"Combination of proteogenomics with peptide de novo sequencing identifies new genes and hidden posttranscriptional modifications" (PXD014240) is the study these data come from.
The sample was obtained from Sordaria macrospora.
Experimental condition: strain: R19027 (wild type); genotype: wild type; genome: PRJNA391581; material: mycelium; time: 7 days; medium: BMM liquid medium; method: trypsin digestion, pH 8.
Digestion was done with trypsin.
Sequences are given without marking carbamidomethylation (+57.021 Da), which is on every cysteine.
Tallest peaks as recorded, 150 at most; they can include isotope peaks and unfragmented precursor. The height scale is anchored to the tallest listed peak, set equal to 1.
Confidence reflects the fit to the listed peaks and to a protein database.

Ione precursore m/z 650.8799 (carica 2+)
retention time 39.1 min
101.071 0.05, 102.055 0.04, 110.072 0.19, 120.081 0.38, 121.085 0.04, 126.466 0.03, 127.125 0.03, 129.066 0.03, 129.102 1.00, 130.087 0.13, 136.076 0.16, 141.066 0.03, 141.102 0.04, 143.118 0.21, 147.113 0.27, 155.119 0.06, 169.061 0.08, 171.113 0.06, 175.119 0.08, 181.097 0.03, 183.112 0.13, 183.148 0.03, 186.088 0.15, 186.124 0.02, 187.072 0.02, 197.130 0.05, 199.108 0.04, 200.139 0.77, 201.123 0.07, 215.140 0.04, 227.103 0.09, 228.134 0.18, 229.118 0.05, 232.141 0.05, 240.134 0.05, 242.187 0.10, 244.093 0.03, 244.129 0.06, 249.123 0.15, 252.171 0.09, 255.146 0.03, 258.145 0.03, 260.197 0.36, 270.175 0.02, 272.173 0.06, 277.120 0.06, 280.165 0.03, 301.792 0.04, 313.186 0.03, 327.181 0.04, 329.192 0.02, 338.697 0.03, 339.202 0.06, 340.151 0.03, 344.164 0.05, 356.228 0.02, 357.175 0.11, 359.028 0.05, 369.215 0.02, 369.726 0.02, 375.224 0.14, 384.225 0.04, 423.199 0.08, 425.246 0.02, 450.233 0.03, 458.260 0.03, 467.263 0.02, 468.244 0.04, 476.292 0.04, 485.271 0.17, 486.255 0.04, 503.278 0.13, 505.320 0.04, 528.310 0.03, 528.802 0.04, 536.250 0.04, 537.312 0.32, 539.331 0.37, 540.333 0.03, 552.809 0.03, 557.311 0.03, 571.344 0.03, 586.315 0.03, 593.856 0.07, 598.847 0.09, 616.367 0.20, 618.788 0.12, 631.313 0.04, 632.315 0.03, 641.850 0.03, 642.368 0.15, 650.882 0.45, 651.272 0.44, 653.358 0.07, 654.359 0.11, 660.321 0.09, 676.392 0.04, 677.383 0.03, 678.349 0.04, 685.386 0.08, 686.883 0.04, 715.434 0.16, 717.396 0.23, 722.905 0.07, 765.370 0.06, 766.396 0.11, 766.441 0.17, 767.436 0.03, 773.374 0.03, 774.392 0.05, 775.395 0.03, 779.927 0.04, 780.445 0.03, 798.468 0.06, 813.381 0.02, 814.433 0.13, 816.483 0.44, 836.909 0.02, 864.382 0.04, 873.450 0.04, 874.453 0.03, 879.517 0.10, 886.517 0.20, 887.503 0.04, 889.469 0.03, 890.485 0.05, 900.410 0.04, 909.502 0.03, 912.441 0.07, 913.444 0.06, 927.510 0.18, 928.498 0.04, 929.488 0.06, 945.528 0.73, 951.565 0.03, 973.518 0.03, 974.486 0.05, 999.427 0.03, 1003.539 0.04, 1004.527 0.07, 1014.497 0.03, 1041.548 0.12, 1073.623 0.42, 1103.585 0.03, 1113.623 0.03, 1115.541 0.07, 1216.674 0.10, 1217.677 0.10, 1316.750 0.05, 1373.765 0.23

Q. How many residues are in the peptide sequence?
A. The peptide is 11 residues long.

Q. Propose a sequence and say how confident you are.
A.
  NLKETVLQDLK (prob. 0.99)

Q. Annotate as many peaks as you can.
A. 147.11 y1, 260.20 y2, 375.22 y3, 503.28 y4, 616.37 y5, 715.43 y6, 816.48 y7, 945.53 y8, 1073.62 y9, 537.31 y9++, 593.86 y10++, 228.13 b2, 356.23 b3, 485.27 b4, 586.32 b5, 685.39 b6, 798.47 b7, 1041.55 b9, 129.10 y1-H2O, 130.09 y1-NH3, 242.19 y2-H2O, 486.26 y4-NH3, 927.51 y8-H2O, 928.50 y8-NH3, 528.31 y9-H2O++, 528.80 y9-NH3++, 339.20 b3-NH3, 467.26 b4-H2O, 468.24 b4-NH3, 909.50 b8-NH3, 200.14 a2, 642.37 prec-NH3++, 183.11 int TV-H2O, 201.12 int TV, 229.12 int DL, 240.13 int KE-H2O, 244.09 int QD, 258.15 int KE, 357.18 int LQD, 458.26 int KETV, 101.07 imm. Q, 102.06 imm. E

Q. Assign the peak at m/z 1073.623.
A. The ion y9 gives the peak at m/z 1073.623; it corresponds to the last 9 residues (KETVLQDLK), charge 1+.